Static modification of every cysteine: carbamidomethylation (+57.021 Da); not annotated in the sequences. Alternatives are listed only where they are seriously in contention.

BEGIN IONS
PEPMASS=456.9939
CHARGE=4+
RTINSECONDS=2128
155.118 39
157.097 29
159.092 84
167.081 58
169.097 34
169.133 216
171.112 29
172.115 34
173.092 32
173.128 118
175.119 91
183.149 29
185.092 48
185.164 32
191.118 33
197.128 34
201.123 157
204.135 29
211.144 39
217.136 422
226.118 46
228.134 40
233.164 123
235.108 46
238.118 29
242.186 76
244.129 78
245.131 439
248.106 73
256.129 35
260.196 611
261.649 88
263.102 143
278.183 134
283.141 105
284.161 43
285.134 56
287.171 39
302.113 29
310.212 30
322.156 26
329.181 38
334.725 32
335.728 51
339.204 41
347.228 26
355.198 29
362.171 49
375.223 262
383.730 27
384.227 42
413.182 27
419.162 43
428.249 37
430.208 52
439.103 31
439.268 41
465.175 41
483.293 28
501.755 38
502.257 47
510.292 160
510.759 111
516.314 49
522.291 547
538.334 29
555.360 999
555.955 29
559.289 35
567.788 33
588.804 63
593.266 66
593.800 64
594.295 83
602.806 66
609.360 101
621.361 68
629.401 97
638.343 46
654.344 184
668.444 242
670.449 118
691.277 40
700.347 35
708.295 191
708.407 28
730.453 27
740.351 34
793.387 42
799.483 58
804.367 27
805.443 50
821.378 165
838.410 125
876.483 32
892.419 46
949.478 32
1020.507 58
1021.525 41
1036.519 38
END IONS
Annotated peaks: y2 260.196 | y3 375.223 | y4 522.291 | y4++ 261.649 | y5 621.361 | y7 805.443 | y8 876.483 | b2 244.129 | b3 430.208 | b4 593.266 | b5 708.295 | b6 821.378 | b7 949.478 | b8 1020.507 | b8++ 510.759 | b9++ 559.289 | b10++ 602.806 | y2-H2O 242.186 | b2-H2O 226.118 | b3-NH3 413.182 | b5-NH3 691.277 | b8-H2O++ 501.755 | b10-H2O++ 593.800 | b10-NH3++ 594.295 | a6 793.387 | int. APS-H2O 238.118 | int. APS 256.129 | int. PSV 284.161 | int. APSV 355.198 | int. VFD 362.171 | int. KAPS 384.227 | int. DIKA 428.249 | int. DWY 465.175 | immonium W 159.092 | b8-H2O++ iso1 502.257
Sequences that fit:
  KDWYDIKAPSVFDIK (0.99)
Mods: none; Elemental formula: C87H129N19O24; Monoisotopic mass: 1823.9458 Da; Error: +0.4 ppm; Explained intensity: 37%; Bonds covered: 12 of 14; Residues whose order the peaks leave open: K1-D2, I14-K15

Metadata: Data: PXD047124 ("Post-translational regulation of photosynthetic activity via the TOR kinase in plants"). The biological material was derived from Nicotiana benthamiana. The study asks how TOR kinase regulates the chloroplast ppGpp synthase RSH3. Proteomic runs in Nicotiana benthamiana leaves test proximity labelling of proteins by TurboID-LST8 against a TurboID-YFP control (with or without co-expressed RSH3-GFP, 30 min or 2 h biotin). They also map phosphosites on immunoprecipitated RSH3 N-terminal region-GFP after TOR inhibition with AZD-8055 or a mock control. Sample conditions: material: leaf; treatment: vehicle (DMSO). The enzyme used for digestion was trypsin. Precursors were fragmented using HCD; instrument: Q Exactive.